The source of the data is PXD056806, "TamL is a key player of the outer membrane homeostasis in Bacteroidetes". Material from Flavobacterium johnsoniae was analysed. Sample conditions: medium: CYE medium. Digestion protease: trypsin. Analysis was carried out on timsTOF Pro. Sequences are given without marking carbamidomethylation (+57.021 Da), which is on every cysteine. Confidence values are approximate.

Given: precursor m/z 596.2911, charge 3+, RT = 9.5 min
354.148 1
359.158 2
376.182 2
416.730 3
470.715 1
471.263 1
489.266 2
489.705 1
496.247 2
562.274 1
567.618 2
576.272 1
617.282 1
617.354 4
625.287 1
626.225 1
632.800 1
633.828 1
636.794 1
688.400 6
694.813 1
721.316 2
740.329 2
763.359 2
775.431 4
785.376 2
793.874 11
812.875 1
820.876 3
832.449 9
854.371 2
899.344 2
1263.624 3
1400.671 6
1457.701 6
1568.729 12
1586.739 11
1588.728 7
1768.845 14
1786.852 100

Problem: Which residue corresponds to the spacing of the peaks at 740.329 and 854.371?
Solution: A gap of 114.042 fits asparagine (N), residue mass 114.043.

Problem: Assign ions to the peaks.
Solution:
  1786.852 prec
  1568.729 y15-18
  793.874 y15^2
  1586.739 y15
  832.449 y8
  688.400 y6
  1457.701 y14
  1400.671 y13
  775.431 y7
  617.354 y5
  820.876 b16^2
  416.730 y8^2
  1263.624 y12
  489.266 y4
  359.158 y3-17
  854.371 b8
  763.359 b15^2
  740.329 b7
  376.182 y3
  625.287 b6
  471.263 y4-18

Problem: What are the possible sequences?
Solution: SIEGHTDNTGSAKINDK (very strong, 99%)